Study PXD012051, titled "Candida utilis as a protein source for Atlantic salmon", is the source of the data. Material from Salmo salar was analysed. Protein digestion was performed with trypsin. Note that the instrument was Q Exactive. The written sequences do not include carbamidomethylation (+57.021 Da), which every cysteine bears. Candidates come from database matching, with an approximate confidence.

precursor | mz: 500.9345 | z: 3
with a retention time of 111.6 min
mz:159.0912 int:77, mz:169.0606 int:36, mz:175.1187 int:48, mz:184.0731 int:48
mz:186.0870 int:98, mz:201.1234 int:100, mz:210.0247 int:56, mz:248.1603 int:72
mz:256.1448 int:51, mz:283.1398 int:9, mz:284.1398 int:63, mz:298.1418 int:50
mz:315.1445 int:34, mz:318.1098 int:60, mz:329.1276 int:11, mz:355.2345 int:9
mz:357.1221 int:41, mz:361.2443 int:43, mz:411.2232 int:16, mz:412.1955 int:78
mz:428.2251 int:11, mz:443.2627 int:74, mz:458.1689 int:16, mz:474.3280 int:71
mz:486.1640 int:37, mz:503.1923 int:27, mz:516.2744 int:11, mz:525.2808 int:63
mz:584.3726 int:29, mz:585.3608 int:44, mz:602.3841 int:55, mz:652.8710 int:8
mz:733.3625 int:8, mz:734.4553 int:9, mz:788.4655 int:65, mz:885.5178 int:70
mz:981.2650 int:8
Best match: ANMGEIPWQLLTK, 0.99
Theoretical neutral mass: 1499.7806 Da
Precursor error: +0.7 ppm
Backbone bonds with an ion: 8 of 12
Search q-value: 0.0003
Organism: Salmo salar
Neutral mass: 1499.782 Da
Order not fixed by the main ion series: A1-N2, M3-E5, T12-K13
Fragment annotation: 159.09 immonium W, 169.06 b2-NH3+, 186.09 b2+, 248.16 y2+, 256.14 internal PW-CO, 284.14 internal PW, 315.14 internal WQ, 318.11 internal MGE, 355.23 internal QLL, 357.12 b4-NH3+, 361.24 y3+, 412.20 internal PWQ, 443.26 y7++, 474.33 y4+, 486.16 b5-NH3+, 503.19 b5+, 525.28 internal IPWQ, 584.37 y5-H2O+, 585.36 y5-NH3+, 602.38 y5+, 788.47 y6+, 885.52 y7+